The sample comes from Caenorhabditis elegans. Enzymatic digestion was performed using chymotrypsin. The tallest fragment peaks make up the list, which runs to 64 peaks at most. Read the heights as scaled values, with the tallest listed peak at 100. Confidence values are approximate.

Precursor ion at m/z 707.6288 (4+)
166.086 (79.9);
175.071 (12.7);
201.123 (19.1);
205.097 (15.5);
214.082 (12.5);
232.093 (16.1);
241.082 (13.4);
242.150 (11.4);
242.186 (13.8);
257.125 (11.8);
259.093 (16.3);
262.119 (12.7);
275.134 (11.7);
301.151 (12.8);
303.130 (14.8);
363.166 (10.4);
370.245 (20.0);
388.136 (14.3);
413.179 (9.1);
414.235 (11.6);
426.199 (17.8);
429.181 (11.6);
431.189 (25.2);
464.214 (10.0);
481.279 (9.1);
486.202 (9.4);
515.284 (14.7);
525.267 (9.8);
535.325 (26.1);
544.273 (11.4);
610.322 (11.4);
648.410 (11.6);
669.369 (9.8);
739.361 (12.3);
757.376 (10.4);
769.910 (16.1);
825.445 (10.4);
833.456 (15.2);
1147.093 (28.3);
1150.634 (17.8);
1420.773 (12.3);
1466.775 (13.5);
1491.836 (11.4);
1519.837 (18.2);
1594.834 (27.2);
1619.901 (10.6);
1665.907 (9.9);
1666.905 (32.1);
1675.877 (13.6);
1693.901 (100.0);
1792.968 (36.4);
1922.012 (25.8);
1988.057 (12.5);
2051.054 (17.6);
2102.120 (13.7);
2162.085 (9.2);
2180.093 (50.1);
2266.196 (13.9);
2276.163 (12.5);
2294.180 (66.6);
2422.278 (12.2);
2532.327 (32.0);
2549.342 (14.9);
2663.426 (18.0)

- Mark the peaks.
  166.086 (y1 +F); 535.325 (y4 +KQI); 648.410 (y5 +I); 175.071 (b2 +SS); 232.093 (b3 +G); 303.130 (b4 +A); 431.189 (b5 +Q); 544.273 (b6 +I); 669.369 (b13++); 1466.775 (b14 +E); 1594.834 (b16 +AG); 1693.901 (b17 +V); 1792.968 (b18 +V); 1922.012 (b19 +E); 2051.054 (b20 +E); 2180.093 (b21 +E); 1147.093 (b22++ +I); 2549.342 (b24 +KQ); 214.082 (b3-H2O); 413.179 (b5-H2O); 1675.877 (b17-H2O); 2162.085 (b21-H2O); 2276.163 (b22-NH3); 2532.327 (b24-NH3); 275.134 (a4); 1665.907 (a17); 241.082 (internal EE-H2O); 242.150 (internal QI); 242.186 (internal IK); 257.125 (internal GAQ); 259.093 (internal EE); 370.245 (internal IKQ); 388.136 (internal EEE)

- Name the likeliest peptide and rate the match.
  SSGAQIGKKNKTHEAGVVEEEIKQIF - 99%

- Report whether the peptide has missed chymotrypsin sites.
  No, none.

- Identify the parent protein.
  Hydroxysteroid dehydrogenase-like protein 2 (dhs-6, Q09979), residues 285 to 310.